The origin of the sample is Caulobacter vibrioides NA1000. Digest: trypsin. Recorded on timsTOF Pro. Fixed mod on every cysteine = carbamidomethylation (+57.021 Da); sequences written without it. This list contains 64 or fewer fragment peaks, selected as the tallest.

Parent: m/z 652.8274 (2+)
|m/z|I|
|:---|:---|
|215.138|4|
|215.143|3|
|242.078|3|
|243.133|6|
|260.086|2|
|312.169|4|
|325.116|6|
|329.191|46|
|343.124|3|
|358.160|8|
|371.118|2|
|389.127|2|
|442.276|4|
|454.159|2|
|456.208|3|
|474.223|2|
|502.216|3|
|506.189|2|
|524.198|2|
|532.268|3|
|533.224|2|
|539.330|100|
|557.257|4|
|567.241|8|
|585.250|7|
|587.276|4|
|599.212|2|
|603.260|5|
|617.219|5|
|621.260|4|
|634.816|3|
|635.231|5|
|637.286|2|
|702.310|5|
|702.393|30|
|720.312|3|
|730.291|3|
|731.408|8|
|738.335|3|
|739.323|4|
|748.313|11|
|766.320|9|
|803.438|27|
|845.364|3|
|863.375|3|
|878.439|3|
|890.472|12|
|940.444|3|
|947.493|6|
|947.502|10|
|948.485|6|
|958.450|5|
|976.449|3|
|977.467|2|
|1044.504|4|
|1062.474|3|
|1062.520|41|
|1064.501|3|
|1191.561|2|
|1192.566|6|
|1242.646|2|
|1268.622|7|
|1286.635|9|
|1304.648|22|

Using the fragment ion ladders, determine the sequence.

Precursor neutral mass is 1303.640 Da (m/z 652.8274, charge state 2+).

y-ion series, C-terminus onward, starting at 19.018 (water plus a proton):
y? 329.191: +310.173 = a stretch of undetermined residues
y? 442.276: +113.085 = L/I
y? 539.330: +97.054 = P
y? 702.393: +163.063 = Y
y? 803.438: +101.045 = T
y? 890.472: +87.034 = S
y? 947.493: +57.021 = G
y? 1062.520: +115.027 = D
y? 1191.561: +129.041 = E
Last y ion to MH+: 113.09 = L/I

The b ladder begins at 1.007 (a proton) and is read from the N-terminus:
b2 243.133: +242.126 = a gap, perhaps E + L/I, or K + N
b3 358.160: +115.027 = D
b5 502.216: +144.056 = a gap, perhaps G + S
b6 603.260: +101.044 = T
b7 766.320: +163.060 = Y
b8 863.375: +97.055 = P
b9 976.449: +113.074 = L/I
MH+ minus water minus the last b ion: 310.19 = a stretch of undetermined residues

That gives LEDGSTYPL{310.173}; these steps do not settle the rest. Read L as L or I.

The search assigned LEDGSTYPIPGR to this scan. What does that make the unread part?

The gap of 310.173 is PGR, calculated 310.175.
Peptide mass: 1303.641 Da (calculated).

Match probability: 99%
Ions assigned:
329.191,y3
442.276,y4
539.330,y5
702.393,y6
803.438,y7
890.472,y8
947.493,y9
1062.520,y10
1191.561,y11
243.133,b2
358.160,b3
502.216,b5
603.260,b6
766.320,b7
863.375,b8
976.449,b9
312.169,y3-NH3
1044.504,y10-H2O
587.276,y11-H2O 2+
585.250,b6-H2O
748.313,b7-H2O
845.364,b8-H2O
958.450,b9-H2O
215.138,a2
1304.648,precursor
242.078,int(DGS-H2O)
260.086,int(DGS)
389.127,int(EDGS)